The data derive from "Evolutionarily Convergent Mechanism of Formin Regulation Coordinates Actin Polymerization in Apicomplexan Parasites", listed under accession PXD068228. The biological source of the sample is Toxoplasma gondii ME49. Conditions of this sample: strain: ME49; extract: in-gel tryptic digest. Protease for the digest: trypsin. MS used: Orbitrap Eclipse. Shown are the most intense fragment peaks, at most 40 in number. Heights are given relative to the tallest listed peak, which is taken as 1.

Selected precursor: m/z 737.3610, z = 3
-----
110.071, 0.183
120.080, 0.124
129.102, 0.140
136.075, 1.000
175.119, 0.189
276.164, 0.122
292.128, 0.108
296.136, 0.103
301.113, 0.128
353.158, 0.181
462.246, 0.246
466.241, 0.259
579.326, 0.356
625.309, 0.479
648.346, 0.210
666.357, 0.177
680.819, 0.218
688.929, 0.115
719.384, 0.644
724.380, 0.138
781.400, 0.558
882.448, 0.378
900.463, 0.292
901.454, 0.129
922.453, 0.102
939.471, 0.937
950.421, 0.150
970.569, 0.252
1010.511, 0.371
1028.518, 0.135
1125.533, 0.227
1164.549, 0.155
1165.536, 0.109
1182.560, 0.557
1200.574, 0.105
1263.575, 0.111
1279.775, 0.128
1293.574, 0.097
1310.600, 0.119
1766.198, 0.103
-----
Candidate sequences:
#1 SAHGLLSAYQGDAGTGVYWTR	confident, 99%
PTMs: none | Calculated mass: 2209.0552 Da | Bonds covered: 17 of 20 | Precursor neutral mass: 2209.061 Da
Assigned peaks: Imm-H (110.071), Imm-Y (136.075), y1 (175.119), y2 (276.164), YQ internal (292.128), b3 (296.136), QGD internal (301.113), b4 (353.158), y3 (462.246), b5 (466.241), b6 (579.326), y4 (625.309), b7-18 (648.346), b7 (666.357), b8-18 (719.384), y5 (724.380), y6 (781.400), y7 (882.448), b9 (900.463), y8 (939.471), y9 (1010.511), b10 (1028.518), y10 (1125.533), y11-18 (1164.549), y11-17 (1165.536), y11 (1182.560), b12 (1200.574)